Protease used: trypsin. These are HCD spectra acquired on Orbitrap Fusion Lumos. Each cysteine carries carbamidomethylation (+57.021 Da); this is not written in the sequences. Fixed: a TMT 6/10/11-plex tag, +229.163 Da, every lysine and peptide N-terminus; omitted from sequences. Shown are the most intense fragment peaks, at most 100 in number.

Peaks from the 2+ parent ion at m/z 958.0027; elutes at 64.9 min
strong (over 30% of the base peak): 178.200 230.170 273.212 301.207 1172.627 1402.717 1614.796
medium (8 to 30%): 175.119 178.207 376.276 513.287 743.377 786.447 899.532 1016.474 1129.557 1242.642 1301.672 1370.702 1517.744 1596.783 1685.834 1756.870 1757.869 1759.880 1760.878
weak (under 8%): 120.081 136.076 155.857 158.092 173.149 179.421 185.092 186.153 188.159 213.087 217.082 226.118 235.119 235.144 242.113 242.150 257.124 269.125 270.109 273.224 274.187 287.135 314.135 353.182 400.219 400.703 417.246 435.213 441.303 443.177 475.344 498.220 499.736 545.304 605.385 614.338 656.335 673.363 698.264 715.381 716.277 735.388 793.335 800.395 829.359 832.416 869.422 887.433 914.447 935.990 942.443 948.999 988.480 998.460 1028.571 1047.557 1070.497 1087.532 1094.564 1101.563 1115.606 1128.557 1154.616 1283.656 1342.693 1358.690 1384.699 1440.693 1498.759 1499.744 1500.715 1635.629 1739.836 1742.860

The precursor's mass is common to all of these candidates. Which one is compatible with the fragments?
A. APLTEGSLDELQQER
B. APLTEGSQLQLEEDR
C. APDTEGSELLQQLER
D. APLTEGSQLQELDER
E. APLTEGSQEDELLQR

(C)

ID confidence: confident
Identified fragments: 175.119 y1, 417.246 y3, 545.304 y4, 673.363 y5, 786.447 y6, 899.532 y7, 1028.571 y8, 1115.606 y9, 1172.627 y10, 1301.672 y11, 1402.717 y12, 1517.744 y13, 1614.796 y14, 301.207 b1, 513.287 b3, 614.338 b4, 743.377 b5, 800.395 b6, 887.433 b7, 1016.474 b8, 1129.557 b9, 1242.642 b10, 1370.702 b11, 1498.759 b12, 158.092 y1-NH3, 287.135 y2-NH3, 400.219 y3-NH3, 656.335 y5-NH3, 1154.616 y10-H2O, 1283.656 y11-H2O, 1384.699 y12-H2O, 1499.744 y13-H2O, 1500.715 y13-NH3, 1596.783 y14-H2O, 869.422 b7-H2O, 998.460 b8-H2O, 273.212 a1, 715.381 a5, 988.480 a8, 1101.563 a9, 948.999 p-H2O++, 185.092 int(PD-CO), 213.087 int(PD), 217.082 int(DT), 242.150 int(LQ), 257.124 int(QQ), 314.135 int(PDT), 443.177 int(PDTE), 230.170 cleaved tag